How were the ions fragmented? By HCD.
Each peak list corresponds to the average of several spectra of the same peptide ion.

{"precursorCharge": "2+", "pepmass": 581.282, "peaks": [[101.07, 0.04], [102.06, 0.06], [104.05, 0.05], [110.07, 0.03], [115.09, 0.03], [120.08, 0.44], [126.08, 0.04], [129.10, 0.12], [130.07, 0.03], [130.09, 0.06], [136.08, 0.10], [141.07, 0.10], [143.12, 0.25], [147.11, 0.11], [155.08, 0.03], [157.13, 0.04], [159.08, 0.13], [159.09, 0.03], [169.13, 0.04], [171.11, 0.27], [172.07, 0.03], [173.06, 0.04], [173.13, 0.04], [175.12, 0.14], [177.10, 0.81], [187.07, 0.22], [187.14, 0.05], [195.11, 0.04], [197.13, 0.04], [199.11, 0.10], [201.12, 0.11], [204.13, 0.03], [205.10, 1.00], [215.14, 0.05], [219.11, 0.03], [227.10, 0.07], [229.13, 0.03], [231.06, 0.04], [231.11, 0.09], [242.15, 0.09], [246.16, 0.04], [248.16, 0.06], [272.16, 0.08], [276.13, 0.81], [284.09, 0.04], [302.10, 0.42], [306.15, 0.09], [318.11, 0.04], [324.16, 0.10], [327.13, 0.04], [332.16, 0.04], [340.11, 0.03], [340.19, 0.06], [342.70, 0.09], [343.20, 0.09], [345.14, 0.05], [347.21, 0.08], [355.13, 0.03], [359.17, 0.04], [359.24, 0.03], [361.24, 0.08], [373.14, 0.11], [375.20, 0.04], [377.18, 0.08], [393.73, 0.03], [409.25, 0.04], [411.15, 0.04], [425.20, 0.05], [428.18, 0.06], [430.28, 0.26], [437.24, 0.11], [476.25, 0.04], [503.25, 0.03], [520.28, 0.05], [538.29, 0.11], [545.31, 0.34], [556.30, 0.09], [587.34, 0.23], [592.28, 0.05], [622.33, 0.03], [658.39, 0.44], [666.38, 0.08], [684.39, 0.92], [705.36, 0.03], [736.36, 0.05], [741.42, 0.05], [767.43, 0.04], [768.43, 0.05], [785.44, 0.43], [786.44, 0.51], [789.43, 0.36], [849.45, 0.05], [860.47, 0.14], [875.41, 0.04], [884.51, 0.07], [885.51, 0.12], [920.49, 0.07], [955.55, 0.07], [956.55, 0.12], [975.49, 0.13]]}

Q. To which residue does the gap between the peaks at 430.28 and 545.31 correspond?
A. The gap is 115.03, which matches aspartate (D), residue mass 115.03.

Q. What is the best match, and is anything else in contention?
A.
* ADDAMIDALAR - firm

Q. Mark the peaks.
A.
- imm. M, 104.05
- a2, 159.08
- y1, 175.12
- b2, 187.07
- y2-NH3, 229.13
- y2, 246.16
- b3-H2O, 284.09
- b3, 302.10
- internal DAM, 318.11
- a4, 345.14
- b4-H2O, 355.13
- y3, 359.24
- b4, 373.14
- y4, 430.28
- y5, 545.31
- y6, 658.39
- y7, 789.43
- y8, 860.47
- y9, 975.49